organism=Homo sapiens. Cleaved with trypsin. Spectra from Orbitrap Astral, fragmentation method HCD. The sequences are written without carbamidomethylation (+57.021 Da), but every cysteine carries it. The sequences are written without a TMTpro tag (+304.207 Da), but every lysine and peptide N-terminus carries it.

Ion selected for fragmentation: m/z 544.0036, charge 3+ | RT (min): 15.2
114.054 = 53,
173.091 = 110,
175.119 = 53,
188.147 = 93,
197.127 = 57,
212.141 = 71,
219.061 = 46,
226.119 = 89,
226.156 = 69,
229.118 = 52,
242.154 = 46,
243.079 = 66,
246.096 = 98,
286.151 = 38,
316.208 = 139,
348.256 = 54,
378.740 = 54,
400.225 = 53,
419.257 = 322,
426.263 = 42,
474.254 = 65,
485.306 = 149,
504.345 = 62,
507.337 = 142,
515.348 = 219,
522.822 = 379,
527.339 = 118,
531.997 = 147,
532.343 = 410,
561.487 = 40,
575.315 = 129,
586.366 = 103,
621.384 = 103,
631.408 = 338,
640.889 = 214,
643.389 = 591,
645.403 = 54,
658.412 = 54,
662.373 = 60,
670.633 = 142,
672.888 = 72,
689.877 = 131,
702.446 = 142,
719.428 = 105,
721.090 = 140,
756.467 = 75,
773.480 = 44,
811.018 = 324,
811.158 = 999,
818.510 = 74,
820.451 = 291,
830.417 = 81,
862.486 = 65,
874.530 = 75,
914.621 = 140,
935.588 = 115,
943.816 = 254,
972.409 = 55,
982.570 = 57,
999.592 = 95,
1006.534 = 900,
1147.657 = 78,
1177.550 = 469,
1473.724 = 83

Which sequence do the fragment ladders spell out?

Converting the precursor at m/z 544.0036 (3+) to neutral mass gives 1628.989 Da.

Reading from the C-terminal end, the y series starts at water plus a proton (19.018):
y1 175.119: +156.101 = R
y? 586.366: +411.247 = a gap, not read here
y? 643.389: +57.023 = G
y? 756.467: +113.078 = L/I
y? 999.592: +243.125 = a mass that would fit R + S
The whole peptide (MH+) lies 630.40 above the last y ion, matching a gap, not read here

b series (read from the N-terminus; start 1.007, a proton):
b1 419.257: +418.250 = N with the terminal +304.21
b2 532.343: +113.086 = L/I
b3 631.408: +99.065 = V
b4 702.446: +71.038 = A
b5 773.480: +71.034 = A
b6 874.530: +101.050 = T

The steps fix NLVAATLG<gap 411.247>R, where a mass stands for residues that they leave open. Leu and Ile weigh the same, so both are written L.

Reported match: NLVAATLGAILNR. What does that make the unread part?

The gap of 411.247 is AILN, calculated 411.248.
Its calculated mass is 1628.990 Da, and the precursor gives 1628.989.

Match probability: 99%
What each peak is: 175.119 = y1 | 378.740 = y7++ | 419.257 = b1 | 504.345 = a2 | 532.343 = b2 | 586.366 = y5 | 631.408 = b3 | 643.389 = y6 | 702.446 = b4 | 756.467 = y7 | 773.480 = b5 | 874.530 = b6 | 982.570 = y10-NH3 | 999.592 = y10